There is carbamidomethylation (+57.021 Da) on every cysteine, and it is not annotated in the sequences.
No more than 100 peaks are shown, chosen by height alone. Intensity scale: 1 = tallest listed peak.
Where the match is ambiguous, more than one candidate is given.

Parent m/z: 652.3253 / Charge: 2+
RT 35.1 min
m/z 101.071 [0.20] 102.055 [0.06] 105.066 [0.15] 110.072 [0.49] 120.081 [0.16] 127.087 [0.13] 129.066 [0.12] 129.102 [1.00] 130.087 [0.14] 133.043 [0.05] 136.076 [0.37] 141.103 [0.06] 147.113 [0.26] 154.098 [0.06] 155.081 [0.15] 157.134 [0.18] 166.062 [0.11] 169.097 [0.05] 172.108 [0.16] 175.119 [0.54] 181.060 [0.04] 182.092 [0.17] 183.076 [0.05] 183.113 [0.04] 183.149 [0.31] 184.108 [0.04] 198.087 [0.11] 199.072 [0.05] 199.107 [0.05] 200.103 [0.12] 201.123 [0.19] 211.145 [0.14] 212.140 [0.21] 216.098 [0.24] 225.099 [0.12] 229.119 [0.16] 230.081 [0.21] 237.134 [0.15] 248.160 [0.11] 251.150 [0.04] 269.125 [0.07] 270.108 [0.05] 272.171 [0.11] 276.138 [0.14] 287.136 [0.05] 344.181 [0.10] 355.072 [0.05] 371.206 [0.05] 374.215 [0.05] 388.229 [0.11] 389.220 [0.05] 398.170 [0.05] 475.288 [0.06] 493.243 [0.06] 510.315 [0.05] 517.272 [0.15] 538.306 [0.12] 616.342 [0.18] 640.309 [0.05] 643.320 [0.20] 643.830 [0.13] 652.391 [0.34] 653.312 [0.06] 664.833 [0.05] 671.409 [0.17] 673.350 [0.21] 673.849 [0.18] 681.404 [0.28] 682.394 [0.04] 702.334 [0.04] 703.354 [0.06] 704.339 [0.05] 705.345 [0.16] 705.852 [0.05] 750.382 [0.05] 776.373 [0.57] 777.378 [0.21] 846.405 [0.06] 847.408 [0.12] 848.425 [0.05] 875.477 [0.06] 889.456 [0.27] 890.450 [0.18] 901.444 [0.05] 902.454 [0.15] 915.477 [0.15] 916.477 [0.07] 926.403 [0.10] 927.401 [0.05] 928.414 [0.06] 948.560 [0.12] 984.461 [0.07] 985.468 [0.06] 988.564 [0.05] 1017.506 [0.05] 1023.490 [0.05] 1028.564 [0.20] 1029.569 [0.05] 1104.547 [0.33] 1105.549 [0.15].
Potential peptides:
1. QASQICVENVR [99%]
Mods: only the fixed ones
Chemical formula: C52H90N18O19S
Mass error: +0.8 ppm
Explained intensity: 28%
Backbone bonds with an ion: 8 of 10
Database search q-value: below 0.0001
Organism: Dreissena polymorpha
Precursor neutral mass: 1302.636 Da
Residues the ladder does not order: Q1-A2, N9-V10
Peaks accounted for: y1 (175.12) | y3 (388.23) | y4 (517.27) | y5 (616.34) | y6 (776.37) | y7 (889.46) | y8 (1017.51) | y9 (1104.55) | b2 (200.10) | b3 (287.14) | y3-NH3 (371.21) | b2-H2O (182.09) | b2-NH3 (183.08) | b3-H2O (269.13) | b3-NH3 (270.11) | b4-NH3 (398.17) | a1 (101.07) | a2 (172.11) | precursor-H2O^2+ (643.32) | immonium E (102.06) | immonium C(cam) (133.04) | y6 isotope (777.38) | y9 isotope (1105.55)
Probable co-eluting peptide: M[Oxidation]KLDEPVNLTK (2+), giving y1 (147.11) | y2 (248.16) | b2 (276.14) | b3 (389.22) | y4 (475.29) | y6 (671.41) | y8 (915.48) | y9 (1028.56)

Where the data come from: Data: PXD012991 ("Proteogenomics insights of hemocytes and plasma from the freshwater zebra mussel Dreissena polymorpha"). Material from Dreissena polymorpha was analysed. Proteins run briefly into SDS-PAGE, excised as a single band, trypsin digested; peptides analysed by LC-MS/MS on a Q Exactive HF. Proteolysis: trypsin.